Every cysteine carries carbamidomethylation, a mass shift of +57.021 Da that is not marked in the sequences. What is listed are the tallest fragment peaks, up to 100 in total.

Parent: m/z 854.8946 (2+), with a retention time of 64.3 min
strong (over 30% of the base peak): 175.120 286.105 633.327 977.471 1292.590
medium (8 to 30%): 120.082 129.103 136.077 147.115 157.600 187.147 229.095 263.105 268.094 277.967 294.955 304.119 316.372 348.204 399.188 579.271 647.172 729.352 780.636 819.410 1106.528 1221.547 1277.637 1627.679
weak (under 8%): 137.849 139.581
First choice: DSTIADEGTWTLEDR
Confidence in the match: confident, 99%
Mods: none | Elemental formula: C71H109N19O30 | Calculated mass: 1707.7588 Da | Share of listed intensity explained: 58% | Protein match: NudC domain-containing protein 2 (NUDCD2, Q8WVJ2) | Neutral mass: 1707.775 Da | Order not shown by the fragments: D1-T3, G8-T9, T11-D14
Fragment matches: 175.12 -> y1, 633.33 -> y5, 819.41 -> y6, 977.47 -> y8, 1106.53 -> y9, 1221.55 -> y10, 1292.59 -> y11, 304.12 -> b3, 286.11 -> b3-H2O, 399.19 -> b4-H2O

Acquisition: The analysed material came from Homo sapiens. Spectra were acquired by HCD fragmentation.